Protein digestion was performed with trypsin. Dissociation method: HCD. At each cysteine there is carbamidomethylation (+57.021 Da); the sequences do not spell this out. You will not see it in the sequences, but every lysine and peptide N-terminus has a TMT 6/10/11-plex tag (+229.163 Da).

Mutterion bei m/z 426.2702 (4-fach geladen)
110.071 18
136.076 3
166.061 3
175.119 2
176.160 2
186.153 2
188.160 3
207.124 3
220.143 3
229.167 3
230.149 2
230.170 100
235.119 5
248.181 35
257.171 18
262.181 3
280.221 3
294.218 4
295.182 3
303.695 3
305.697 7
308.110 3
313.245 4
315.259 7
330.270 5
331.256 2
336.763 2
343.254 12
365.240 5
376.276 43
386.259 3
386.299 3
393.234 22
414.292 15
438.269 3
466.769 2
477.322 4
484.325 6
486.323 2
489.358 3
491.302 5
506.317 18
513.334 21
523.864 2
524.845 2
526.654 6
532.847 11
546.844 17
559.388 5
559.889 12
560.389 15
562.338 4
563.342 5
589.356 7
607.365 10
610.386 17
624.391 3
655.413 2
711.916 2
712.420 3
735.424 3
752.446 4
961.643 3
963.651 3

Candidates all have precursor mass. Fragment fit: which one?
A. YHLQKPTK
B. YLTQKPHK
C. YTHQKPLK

Which one? B, YLTQKPHK. Count of matched b and y ions: 4 for A, 11 for B and 5 for C.

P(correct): 99%
Fragment matches:
110.071,H immonium
136.076,Y immonium
230.170,intact tag
257.171,y2^2
305.697,y3^2
365.240,a1
376.276,y1
393.234,b1
484.325,y4^2
506.317,b2
513.334,y2
546.844,b5^2
589.356,b3-18
607.365,b3
610.386,y3
735.424,b4